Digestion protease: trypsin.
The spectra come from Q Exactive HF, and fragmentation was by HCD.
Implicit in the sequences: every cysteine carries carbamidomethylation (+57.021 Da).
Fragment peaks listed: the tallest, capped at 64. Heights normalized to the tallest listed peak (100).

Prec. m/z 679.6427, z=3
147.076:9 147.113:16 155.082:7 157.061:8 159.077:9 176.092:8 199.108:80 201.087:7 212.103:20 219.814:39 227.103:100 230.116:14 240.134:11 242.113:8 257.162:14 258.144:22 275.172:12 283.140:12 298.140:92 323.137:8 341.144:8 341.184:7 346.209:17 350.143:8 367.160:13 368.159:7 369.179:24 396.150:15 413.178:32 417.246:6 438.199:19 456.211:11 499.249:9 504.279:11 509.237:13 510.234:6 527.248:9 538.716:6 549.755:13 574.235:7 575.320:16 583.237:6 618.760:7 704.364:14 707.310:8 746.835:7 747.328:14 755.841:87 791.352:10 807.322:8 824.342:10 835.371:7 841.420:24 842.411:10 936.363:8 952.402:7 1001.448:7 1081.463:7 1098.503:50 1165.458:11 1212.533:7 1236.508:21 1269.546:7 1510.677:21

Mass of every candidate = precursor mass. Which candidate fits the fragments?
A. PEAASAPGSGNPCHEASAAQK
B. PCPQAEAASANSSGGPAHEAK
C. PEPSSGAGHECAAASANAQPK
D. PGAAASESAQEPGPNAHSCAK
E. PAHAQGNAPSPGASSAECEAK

Chosen: A (PEAASAPGSGNPCHEASAAQK). Matched b and y ions by option: 21 for A, 1 for B, 2 for C, 3 for D and 3 for E.

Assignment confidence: 0.99
Annotated peaks: 227.103 (b2), 298.140 (b3), 755.841 (y15²⁺), 199.108 (a2), 1098.503 (y10), 413.178 (internal PGSGN), 841.420 (y8), 369.179 (b4), 258.144 (y2-NH3), 1510.677 (y15), 212.103 (internal NP), 438.199 (b5-H2O), 346.209 (y3), 575.320 (y6), 147.113 (y1), 704.364 (y7), 230.116 (internal AAS), 257.162 (y2-H2O), 747.328 (y15-NH3²⁺), 509.237 (b6-H2O), 549.755 (y10²⁺), 275.172 (y2), 504.279 (y5), 456.211 (b5), 791.352 (y16²⁺), 499.249 (a6), 159.077 (internal AS), 527.248 (b6), 707.310 (y14²⁺), 242.113 (internal PGS), 155.082 (internal PG), 1212.533 (y11), 1001.448 (y9), 201.087 (internal EA), 1081.463 (y10-NH3), 341.184 (a4), 746.835 (y15-H2O²⁺), 510.234 (internal PGSGNP), 417.246 (y4)